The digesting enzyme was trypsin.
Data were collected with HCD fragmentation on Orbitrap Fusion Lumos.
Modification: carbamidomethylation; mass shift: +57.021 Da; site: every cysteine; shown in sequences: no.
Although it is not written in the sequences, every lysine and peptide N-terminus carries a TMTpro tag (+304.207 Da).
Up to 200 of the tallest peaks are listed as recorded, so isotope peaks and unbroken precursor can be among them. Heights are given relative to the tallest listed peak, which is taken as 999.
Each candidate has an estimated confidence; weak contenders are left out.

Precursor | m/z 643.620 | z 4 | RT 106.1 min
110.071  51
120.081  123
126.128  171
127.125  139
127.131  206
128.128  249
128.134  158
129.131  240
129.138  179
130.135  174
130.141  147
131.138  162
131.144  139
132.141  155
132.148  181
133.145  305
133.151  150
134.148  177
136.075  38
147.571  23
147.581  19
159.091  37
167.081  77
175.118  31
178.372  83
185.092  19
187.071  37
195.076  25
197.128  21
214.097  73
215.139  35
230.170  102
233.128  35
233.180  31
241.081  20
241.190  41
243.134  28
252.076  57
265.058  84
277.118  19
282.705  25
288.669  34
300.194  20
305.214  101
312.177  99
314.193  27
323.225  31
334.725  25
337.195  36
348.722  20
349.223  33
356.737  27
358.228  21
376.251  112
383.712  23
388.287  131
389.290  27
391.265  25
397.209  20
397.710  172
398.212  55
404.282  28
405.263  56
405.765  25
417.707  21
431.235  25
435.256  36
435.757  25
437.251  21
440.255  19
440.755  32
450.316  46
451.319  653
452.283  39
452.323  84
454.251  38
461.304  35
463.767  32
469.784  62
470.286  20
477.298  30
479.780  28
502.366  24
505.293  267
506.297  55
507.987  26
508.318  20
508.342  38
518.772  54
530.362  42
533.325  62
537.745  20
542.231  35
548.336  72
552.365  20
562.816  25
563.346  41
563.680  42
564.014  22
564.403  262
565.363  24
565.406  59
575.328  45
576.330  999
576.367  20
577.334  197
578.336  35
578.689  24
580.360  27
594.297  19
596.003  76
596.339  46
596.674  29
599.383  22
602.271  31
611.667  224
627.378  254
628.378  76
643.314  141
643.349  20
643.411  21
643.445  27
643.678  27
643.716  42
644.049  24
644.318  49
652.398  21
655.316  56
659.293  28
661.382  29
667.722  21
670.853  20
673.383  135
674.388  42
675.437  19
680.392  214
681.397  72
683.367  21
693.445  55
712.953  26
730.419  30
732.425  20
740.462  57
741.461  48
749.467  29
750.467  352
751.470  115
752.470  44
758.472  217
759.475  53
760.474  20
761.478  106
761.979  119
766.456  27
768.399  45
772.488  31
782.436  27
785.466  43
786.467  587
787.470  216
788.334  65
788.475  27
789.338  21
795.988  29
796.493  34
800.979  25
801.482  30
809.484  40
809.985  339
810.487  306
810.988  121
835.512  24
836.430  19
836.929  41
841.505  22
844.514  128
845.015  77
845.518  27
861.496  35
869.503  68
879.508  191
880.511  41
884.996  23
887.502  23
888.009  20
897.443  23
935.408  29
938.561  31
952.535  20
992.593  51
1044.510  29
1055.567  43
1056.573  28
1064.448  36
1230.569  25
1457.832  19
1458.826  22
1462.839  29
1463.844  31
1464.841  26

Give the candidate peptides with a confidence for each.
#1 AEAPLPS[+79.9663]PKLEGEIK - 99%

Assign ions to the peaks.
126.128 -> tag reporter; 127.125 -> tag reporter; 127.131 -> tag reporter; 128.128 -> tag reporter; 128.134 -> tag reporter; 129.131 -> tag reporter; 129.138 -> tag reporter; 130.135 -> tag reporter; 130.141 -> tag reporter; 131.138 -> tag reporter; 131.144 -> tag reporter; 132.141 -> tag reporter; 132.148 -> tag reporter; 133.145 -> tag reporter; 133.151 -> tag reporter; 134.148 -> tag reporter; 187.071 -> internal EG; 215.139 -> internal LE-CO; 243.134 -> internal LE; 265.058 -> internal PS[+79.9663]; 282.705 -> y2++; 305.214 -> tag ion; 376.251 -> b1+; 440.255 -> y5++; 451.319 -> y1+; 452.323 -> y1+ isotope; 477.298 -> a2+; 502.366 -> internal PK-CO; 505.293 -> b2+; 506.297 -> b2+ isotope; 507.987 -> y8+++; 508.318 -> y8+++ isotope; 530.362 -> internal PK; 548.336 -> a3+; 564.403 -> y2+; 565.406 -> y2+ isotope; 576.330 -> b3+; 577.334 -> b3+ isotope; 578.336 -> b3+ 2nd isotope; 596.003 -> y10+++; 596.339 -> y10+++ isotope; 596.674 -> y10+++ 2nd isotope; 643.445 -> internal PKL; 673.383 -> b4+; 674.388 -> b4+ isotope; 675.437 -> y3-H2O+; 693.445 -> y3+; 712.953 -> y7++; 750.467 -> y4+; 751.470 -> y4+ isotope; 752.470 -> y4+ 2nd isotope; 758.472 -> a5+; 759.475 -> a5+ isotope; 760.474 -> a5+ 2nd isotope; 761.478 -> y8++; 761.979 -> y8++ isotope; 772.488 -> internal PKLE; 786.467 -> b5+; 787.470 -> b5+ isotope; 788.475 -> b5+ 2nd isotope; 795.988 -> y9-H3PO4++; 796.493 -> y9-H3PO4++ isotope; 844.514 -> y10-H3PO4++; 845.015 -> y10-H3PO4++ isotope; 845.518 -> y10-H3PO4++ 2nd isotope; 861.496 -> y5-H2O+; 879.508 -> y5+; 880.511 -> y5+ isotope; 884.996 -> y10-NH3++; 952.535 -> b7-H3PO4+; 992.593 -> y6+

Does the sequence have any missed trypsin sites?
1 found, after K9.

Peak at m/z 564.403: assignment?
m/z 564.403 is due to y2+, that is, the last 2 residues (IK), charge 1+.

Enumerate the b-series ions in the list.
b1, b2, b3, b4 and b5.